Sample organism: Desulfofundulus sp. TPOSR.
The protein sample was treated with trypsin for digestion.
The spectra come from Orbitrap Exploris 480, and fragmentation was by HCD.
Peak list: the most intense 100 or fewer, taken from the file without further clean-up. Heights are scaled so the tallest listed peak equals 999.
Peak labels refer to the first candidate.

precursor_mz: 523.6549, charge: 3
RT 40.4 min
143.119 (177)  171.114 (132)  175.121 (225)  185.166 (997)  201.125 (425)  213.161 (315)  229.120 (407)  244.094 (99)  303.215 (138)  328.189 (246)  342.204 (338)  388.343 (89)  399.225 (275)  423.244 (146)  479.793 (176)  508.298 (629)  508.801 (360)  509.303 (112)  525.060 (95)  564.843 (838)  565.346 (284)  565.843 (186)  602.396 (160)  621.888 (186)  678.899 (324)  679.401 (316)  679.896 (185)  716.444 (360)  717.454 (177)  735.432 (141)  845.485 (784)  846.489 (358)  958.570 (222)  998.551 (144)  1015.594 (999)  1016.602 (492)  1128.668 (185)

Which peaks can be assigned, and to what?
LG-CO internal 143.119
LG internal 171.114
y1 175.121
a2 185.166
SL internal 201.125
b2 213.161
LD internal 229.120
EN internal 244.094
y2 303.215
b3 328.189
LDL internal 342.204
DLLG internal 399.225
y7++ 423.244
y8++ 479.793
y9++ 508.298
y9++ iso1 508.801
y9++ iso2 509.303
y10++ 564.843
y10++ iso1 565.346
y10++ iso2 565.843
y5 602.396
y12++ 678.899
y12++ iso1 679.401
y6 716.444
y6 iso1 717.454
y13++ 735.432
y7 845.485
y7 iso1 846.489
y8 958.570
y9-NH3 998.551
y9 1015.594
y9 iso1 1016.602
y10 1128.668

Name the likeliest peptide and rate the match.
VLDLLGIENSLVKR
Conf.: 99%
Other contenders: nothing close